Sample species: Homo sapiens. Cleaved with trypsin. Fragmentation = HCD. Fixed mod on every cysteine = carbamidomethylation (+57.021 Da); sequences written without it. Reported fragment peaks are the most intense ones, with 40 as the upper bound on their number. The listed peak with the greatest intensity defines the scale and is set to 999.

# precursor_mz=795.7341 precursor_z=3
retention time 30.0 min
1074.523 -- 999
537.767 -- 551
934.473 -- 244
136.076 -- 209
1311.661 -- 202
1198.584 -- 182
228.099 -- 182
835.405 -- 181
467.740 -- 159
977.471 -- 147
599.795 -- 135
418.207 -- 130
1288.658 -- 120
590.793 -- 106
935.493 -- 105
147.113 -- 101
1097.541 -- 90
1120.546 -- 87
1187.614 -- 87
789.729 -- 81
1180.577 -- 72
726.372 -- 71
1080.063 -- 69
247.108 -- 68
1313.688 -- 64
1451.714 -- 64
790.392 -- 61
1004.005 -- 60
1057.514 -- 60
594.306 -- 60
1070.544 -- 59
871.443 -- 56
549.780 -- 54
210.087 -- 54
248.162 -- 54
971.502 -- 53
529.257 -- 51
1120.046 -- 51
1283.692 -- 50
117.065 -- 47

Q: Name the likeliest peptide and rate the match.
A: [+42.0106]-GQPREPQVYTLPPSREEMTK - confident, 99%

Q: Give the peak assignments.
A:
- immonium Y, 136.076
- y1, 147.113
- b2-H2O, 210.087
- b2, 228.099
- y2, 248.162
- b7(2+), 418.207
- b8(2+), 467.740
- y9-NH3(2+), 529.257
- y9(2+), 537.767
- b10-H2O(2+), 590.793
- y10(2+), 594.306
- b10(2+), 599.795
- y12(2+), 726.372
- parent-H2O(3+), 789.729
- b7, 835.405
- b8, 934.473
- y8, 977.471
- b17(2+), 1004.005
- y18-H2O(2+), 1070.544
- y9, 1074.523
- b9, 1097.541
- b19(2+), 1120.046
- b19(2+) isotope, 1120.546
- b10-H2O, 1180.577
- y10, 1187.614
- b10, 1198.584
- y11, 1288.658
- b11, 1311.661
- y12, 1451.714

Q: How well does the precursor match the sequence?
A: The calculated m/z comes out at 795.7338, for an error of +0.4 ppm.

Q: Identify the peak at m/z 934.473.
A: The identity of the m/z 934.473 peak is b8: the first 8 residues (GQPREPQV), charge 1+.

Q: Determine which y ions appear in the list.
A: y1, y2, y8, y9, y10, y11 and y12.

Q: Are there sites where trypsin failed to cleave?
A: n = 2; after R4 and R15.